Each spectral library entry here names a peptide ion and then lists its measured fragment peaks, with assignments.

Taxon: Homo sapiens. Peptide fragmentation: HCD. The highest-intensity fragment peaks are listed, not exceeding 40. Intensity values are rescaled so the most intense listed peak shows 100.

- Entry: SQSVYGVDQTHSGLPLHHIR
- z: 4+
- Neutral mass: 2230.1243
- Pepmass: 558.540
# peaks
productMz:136.077 I:100 annotation:Y immonium
productMz:159.114 I:87 annotation:int SV-CO
productMz:216.099 I:83 annotation:b2
productMz:915.983 I:81 annotation:y16²⁺ iso1
productMz:833.948 I:80 annotation:y15²⁺
productMz:915.482 I:64 annotation:y16²⁺
productMz:772.464 I:63 annotation:y6
productMz:285.121 I:46 annotation:b3-H2O
productMz:610.989 I:41 annotation:y16³⁺ iso1
productMz:755.902 I:39 annotation:y13²⁺
productMz:425.265 I:39 annotation:y3
productMz:562.322 I:38 annotation:y4
productMz:1029.609 I:37 annotation:y9
productMz:386.736 I:35 annotation:y6²⁺
productMz:610.655 I:33 annotation:y16³⁺
productMz:181.062 I:32
productMz:110.073 I:30 annotation:H immonium
productMz:583.836 I:28 annotation:y10²⁺
productMz:556.302 I:26 annotation:y15³⁺
productMz:303.132 I:22 annotation:b3
productMz:281.666 I:21 annotation:y4²⁺
productMz:1058.502 I:21
productMz:698.889 I:20 annotation:y12²⁺ iso1
productMz:942.568 I:20 annotation:y8
productMz:1166.664 I:18 annotation:y10
productMz:268.095 I:18
productMz:805.435 I:17 annotation:y14²⁺
productMz:221.094 I:17 annotation:int YG
productMz:175.121 I:17 annotation:y1
productMz:235.146 I:16
productMz:199.073 I:16 annotation:b2-NH3
productMz:288.204 I:15 annotation:y2
productMz:689.880 I:15 annotation:y12-NH3²⁺
productMz:537.292 I:14 annotation:y14³⁺
productMz:187.109 I:14 annotation:int SV
productMz:515.304 I:14 annotation:y9²⁺
productMz:129.103 I:13
productMz:675.412 I:13 annotation:y5
productMz:698.392 I:13 annotation:y12²⁺
productMz:906.477 I:12 annotation:y16-H2O²⁺
Conf.: 0.90